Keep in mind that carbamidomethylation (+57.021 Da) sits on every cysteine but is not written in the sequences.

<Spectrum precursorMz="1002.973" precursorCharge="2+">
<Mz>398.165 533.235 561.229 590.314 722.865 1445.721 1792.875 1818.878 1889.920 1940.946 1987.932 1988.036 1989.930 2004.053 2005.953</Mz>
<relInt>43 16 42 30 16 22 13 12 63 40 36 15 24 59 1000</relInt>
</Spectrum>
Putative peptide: DPNAYPQEHLYVM[Oxidation]VNAK (confidence 0.90)
Modified residues: oxidation on M13
Molecular formula: C89H133N23O28S
Monoisotopic mass: 2003.9411 Da
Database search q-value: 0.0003
Observed mass: 2003.931 Da
Residues whose order the peaks leave open: N3-A4, P6-K17
Assignments:
1889.920,y(16)
398.165,b(4)
561.229,b(5)
722.865,y(12)(2+)
533.235,a(5)
1792.875,y(15)

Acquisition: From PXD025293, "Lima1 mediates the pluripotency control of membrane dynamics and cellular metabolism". The analysed material came from Mus musculus. Proximity-biotinylated lysates (1 mg) digested with LysC/trypsin; biotinylated peptides enriched with anti-biotin antibody beads; C18 Stage tips; nanoElute C18 90 min gradient; timsTOF Pro positive mode PASEF. Experimental condition: treatment: proximity-dependent biotinylation of Lima1 interactors; extract: anti-biotin antibody enrichment of biotinylated peptides. Peptides were generated by digestion with trypsin. Note that the instrument was timsTOF Pro. Where isotope peaks gave a fragment's charge, it was converted to its singly charged m/z.